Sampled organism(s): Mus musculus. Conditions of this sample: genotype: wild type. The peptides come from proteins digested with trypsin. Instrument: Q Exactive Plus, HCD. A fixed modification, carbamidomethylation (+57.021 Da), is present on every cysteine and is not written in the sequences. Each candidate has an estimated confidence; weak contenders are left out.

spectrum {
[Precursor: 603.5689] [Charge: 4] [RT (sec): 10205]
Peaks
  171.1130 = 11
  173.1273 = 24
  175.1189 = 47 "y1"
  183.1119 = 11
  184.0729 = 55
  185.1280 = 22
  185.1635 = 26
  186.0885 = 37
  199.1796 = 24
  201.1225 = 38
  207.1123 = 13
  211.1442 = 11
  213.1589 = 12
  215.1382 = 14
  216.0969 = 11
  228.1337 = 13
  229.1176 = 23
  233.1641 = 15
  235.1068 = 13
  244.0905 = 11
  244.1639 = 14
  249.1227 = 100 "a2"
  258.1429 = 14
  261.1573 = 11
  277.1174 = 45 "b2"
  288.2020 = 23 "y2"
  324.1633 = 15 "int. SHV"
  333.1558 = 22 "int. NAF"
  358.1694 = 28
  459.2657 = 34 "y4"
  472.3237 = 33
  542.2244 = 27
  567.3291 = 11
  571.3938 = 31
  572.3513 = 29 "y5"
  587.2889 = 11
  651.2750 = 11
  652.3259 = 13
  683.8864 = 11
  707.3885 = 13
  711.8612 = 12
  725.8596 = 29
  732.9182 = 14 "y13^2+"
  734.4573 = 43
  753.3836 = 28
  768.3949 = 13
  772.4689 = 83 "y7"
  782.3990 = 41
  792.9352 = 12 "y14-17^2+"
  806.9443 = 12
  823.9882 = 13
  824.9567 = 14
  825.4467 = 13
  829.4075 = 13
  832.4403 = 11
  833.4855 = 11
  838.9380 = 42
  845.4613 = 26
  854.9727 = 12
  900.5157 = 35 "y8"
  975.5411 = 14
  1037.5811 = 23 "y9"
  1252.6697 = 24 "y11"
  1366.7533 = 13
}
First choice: FENAFLSHVISQHQSLLGNIR picked at isotope +1
Match probability: 45%
Other candidates: FEN[Deamidated]AFLSHVISQHQSLLGNIR - 25%; FENAFLSHVISQ[Deamidated]HQSLLGNIR - 10%